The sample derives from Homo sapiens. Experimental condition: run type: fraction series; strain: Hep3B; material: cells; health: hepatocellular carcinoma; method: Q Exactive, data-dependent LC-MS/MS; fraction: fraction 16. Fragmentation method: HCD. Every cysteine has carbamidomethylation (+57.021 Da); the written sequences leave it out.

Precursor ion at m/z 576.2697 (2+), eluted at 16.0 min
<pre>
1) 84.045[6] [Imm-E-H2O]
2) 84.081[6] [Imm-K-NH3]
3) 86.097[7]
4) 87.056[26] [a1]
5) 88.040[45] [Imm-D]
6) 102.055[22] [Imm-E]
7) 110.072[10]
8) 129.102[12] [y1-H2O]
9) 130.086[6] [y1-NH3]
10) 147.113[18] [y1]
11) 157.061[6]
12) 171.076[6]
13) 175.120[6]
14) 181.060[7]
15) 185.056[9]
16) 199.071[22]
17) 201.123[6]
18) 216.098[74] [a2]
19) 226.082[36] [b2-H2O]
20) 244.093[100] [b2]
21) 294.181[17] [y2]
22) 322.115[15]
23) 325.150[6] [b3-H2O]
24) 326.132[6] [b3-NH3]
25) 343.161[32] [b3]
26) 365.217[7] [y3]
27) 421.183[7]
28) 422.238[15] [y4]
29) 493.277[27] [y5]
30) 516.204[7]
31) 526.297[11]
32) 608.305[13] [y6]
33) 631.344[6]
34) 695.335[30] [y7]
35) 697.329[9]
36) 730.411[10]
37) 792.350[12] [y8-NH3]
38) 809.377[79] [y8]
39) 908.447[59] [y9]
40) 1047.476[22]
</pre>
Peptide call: NEVNSDAGAFK
Certainty: very high
Modified residues: none | Calculated mass: 1150.5255 Da | Explained intensity: 80% | Backbone bonds with an ion: 9 of 10 | Protein: Signal recognition particle subunit SRP68 (SRP68, Q9UHB9) | Protein positions: 494-504 | Protein's organism: Homo sapiens | Precursor neutral mass: 1150.525 Da | Stretches of unproven order: N1-E2